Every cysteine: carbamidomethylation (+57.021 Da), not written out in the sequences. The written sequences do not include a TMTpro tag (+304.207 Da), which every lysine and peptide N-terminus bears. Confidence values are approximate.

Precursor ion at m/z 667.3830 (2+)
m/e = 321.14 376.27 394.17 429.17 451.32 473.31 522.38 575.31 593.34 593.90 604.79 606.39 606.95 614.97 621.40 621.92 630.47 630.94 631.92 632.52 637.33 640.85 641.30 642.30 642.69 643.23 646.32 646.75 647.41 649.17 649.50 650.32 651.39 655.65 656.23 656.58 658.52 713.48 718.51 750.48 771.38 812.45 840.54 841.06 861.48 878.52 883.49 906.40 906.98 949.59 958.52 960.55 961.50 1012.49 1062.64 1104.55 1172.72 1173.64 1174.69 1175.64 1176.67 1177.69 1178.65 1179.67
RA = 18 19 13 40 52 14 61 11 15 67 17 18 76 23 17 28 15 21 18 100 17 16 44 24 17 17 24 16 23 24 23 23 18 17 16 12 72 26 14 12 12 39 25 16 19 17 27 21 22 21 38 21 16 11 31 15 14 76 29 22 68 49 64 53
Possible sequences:
  ASALACALPR [75%]
  something unlisted [25%]
Neutral mass: 1332.751 Da
Assigned peaks: b1 at 376.27, p-18(2+) at 658.52, b5 at 718.51, b6 at 878.52, b7 at 949.59, y9 at 958.52, b8 at 1062.64

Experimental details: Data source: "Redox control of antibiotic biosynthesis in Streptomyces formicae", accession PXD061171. The analysed material came from Streptomyces formicae. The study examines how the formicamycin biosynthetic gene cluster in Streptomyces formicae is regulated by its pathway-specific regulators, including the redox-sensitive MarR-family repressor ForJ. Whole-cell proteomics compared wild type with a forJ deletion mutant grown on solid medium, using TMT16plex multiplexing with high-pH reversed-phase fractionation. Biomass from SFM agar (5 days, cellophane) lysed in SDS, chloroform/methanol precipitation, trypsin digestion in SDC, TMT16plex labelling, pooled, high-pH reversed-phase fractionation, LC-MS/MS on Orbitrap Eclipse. Proteins were proteolysed with trypsin. Acquisition: CID on Orbitrap Eclipse. Fragment masses are of low resolution, good to about 0.5 m/z.